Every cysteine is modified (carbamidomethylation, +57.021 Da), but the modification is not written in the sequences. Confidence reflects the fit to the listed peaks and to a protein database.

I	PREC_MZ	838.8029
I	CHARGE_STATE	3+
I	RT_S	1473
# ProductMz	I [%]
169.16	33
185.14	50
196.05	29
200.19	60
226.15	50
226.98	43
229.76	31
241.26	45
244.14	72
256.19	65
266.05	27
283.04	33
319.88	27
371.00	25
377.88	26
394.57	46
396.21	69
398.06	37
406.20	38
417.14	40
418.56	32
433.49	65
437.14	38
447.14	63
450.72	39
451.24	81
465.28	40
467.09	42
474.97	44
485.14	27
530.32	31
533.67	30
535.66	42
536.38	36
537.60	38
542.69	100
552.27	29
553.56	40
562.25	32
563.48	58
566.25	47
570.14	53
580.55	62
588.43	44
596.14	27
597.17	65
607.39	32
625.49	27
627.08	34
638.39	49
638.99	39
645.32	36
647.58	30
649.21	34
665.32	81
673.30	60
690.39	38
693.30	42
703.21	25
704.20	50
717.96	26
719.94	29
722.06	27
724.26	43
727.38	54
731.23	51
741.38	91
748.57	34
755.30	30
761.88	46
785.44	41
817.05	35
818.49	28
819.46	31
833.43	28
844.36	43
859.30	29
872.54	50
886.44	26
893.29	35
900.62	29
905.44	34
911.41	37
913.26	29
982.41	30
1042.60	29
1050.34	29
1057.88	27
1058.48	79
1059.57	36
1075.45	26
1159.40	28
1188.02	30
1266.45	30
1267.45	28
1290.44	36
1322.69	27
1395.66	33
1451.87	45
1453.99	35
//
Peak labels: 244.14 (y2 +PK), 748.57 (y8), 819.46 (y9 +A), 1451.87 (y16), 185.14 (b2 +SP), 256.19 (b3 +A), 566.25 (b7), 226.15 (y2-H2O), 465.28 (y5-H2O), 872.54 (y10-H2O), 1042.60 (b24-H2O²⁺), 645.32 (b8-H2O or b22³⁺), 1058.48 (y12 or y23²⁺)
Shortlist:
#1 SPAAAPAPAKAEPAPKPAAAPAPAPAPK via the M+1 peak | low, 55%
Precursor neutral mass: 2513.387 Da (M+1 peak)

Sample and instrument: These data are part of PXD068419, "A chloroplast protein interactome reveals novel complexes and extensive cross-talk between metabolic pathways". The sample originates from Chlamydomonas reinhardtii. Cryo-ground cells, digitonin solubilization, anti-FLAG magnetic bead pull-down with 3xFLAG peptide elution, short SDS-PAGE, in-gel trypsin digestion; nanoLC C18 30-min gradient, Orbitrap Fusion Lumos DDA positive mode, HCD ion-trap MS2. Sample details: material: cells; genotype: expressing Venus-3xFLAG-tagged chloroplast protein; treatment: anti-FLAG affinity purification; medium: TP medium, air bubbling, 150 umol photons m-2 s-1 light; extract: FLAG pull-down eluate, in-gel tryptic digest. Proteolysis was carried out with trypsin. Data acquired on Orbitrap Fusion Lumos. MS2 resolution: low (0.5 m/z tolerance).